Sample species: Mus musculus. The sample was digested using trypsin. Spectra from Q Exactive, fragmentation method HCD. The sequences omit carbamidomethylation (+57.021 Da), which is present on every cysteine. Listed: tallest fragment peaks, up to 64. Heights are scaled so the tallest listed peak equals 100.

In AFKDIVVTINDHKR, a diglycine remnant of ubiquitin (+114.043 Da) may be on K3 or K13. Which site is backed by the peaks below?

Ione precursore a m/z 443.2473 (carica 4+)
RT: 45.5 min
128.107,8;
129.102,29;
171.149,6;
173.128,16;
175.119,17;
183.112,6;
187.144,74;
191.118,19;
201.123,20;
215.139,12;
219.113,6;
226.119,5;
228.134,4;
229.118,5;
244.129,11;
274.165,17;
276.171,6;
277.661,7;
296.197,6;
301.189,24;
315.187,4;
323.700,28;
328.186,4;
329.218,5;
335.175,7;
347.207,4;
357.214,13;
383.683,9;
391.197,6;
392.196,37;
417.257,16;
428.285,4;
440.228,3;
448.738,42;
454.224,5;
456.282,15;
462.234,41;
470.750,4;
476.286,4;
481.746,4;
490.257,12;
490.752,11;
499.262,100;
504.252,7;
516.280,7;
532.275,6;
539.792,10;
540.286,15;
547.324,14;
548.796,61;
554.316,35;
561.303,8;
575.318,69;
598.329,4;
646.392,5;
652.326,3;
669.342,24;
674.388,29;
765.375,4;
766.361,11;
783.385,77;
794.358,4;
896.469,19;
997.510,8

A modification at K13 accounts for y7++ at 499.262, b5 at 575.318 and y5 at 783.385, whereas one at K3 does not. So it is K13: AFKDIVVTINDHK(gg)R.

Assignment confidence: 99%
Annotated peaks: VT-CO internal 173.128 | y1 175.119 | VT-H2O internal 183.112 | TI-CO internal 187.144 | a2 191.118 | VT internal 201.123 | TI internal 215.139 | b2 219.113 | IN internal 228.134 | DI internal 229.118 | KD internal 244.129 | FK internal 276.171 | y3++ 277.661 | DIV internal 328.186 | y4++ 335.175 | b3 347.207 | KDI internal 357.214 | y5-NH3++ 383.683 | FKD internal 391.197 | y5++ 392.196 | y2 417.257 | y6-NH3++ 440.228 | y6++ 448.738 | KDIV internal 456.282 | b4 462.234 | y7-H2O++ 490.257 | y7-NH3++ 490.752 | y7++ 499.262 | y8-H2O++ 539.792 | y8-NH3++ 540.286 | a5 547.324 | y8++ 548.796 | y3 554.316 | b5 575.318 | y9++ 598.329 | a6 646.392 | y4 669.342 | b6 674.388 | y5-H2O 765.375 | y5-NH3 766.361 | y5 783.385 | y6 896.469 | y7 997.510